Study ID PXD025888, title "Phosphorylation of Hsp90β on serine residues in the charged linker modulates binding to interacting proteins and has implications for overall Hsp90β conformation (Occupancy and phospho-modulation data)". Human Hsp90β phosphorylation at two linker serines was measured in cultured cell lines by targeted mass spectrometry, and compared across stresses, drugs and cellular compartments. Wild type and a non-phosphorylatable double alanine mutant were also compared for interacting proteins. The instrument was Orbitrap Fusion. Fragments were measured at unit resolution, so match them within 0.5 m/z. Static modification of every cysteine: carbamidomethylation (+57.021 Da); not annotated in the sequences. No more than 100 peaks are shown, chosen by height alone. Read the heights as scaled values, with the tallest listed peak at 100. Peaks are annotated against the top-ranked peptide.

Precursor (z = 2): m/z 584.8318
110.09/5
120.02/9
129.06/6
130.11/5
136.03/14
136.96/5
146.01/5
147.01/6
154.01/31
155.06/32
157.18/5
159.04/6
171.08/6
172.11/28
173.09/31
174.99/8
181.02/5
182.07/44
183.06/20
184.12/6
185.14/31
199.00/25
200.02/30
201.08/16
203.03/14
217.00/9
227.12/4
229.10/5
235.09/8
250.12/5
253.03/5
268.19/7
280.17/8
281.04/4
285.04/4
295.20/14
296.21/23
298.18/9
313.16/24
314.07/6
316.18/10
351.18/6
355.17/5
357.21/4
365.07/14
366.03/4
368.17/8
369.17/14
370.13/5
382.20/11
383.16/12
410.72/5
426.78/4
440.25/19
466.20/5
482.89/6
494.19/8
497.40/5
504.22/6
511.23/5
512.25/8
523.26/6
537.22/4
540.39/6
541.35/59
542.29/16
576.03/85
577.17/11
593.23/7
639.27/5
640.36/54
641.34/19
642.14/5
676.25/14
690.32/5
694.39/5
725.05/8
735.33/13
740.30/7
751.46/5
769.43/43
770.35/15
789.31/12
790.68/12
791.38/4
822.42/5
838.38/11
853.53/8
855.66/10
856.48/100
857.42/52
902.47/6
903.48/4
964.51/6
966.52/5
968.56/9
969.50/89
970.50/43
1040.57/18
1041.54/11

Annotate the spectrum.
185.14 (y1+) | 298.18 (y2+) | 369.17 (y3+) | 440.25 (y4+) | 541.35 (y5+) | 640.36 (y6+) | 769.43 (y7+) | 856.48 (y8+) | 969.50 (y9+) | 1040.57 (y10+) | 200.02 (b2+) | 313.16 (b3+) | 280.17 (y2-H2O+) | 351.18 (y3-H2O+) | 523.26 (y5-H2O+) | 751.46 (y7-H2O+) | 182.07 (b2-H2O+) | 295.20 (b3-H2O+) | 296.21 (b3-NH3+) | 382.20 (b4-H2O+) | 383.16 (b4-NH3+) | 511.23 (b5-H2O+) | 512.25 (b5-NH3+) | 966.52 (b10-H2O+) | 172.11 (a2+) | 576.03 (parent-H2O++) | 370.13 (y3+ isotope) | 542.29 (y5+ isotope) | 641.34 (y6+ isotope) | 770.35 (y7+ isotope) | 857.42 (y8+ isotope) | 970.50 (y9+ isotope) | 1041.54 (y10+ isotope)

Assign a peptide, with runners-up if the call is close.
QALSEVTAALR(+10.01) - 0.99

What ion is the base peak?
m/z 856.48 corresponds to y8+, i.e. the last 8 residues (SEVTAALR), charge 1+.